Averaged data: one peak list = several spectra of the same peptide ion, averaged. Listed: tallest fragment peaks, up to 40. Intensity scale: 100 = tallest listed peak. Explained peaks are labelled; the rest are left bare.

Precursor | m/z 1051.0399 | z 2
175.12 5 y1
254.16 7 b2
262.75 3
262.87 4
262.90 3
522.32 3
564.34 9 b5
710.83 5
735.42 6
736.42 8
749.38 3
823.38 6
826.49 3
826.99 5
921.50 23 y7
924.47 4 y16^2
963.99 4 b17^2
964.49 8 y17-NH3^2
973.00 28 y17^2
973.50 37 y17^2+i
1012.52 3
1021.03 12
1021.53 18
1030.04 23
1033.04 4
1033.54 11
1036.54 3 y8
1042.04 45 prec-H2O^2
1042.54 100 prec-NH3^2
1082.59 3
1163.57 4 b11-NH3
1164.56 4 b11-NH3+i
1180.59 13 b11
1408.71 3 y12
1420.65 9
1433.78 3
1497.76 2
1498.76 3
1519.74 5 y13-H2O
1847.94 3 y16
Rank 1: RPPGREAFPGDVFYLHSR - 0.90
Modified residues: none
Molecular formula: C96H141N29O25
Calculated monoisotopic mass: 2100.0653 Da
Intensity explained: 69%
Bonds covered: 7 of 17
Protein: ATP synthase subunit alpha (atpA, P0ABB0)
Order not shown by the fragments: P3-R5, A7-G10, V12-S17

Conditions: The sample under study is from Escherichia coli. The spectra were recorded with HCD fragmentation.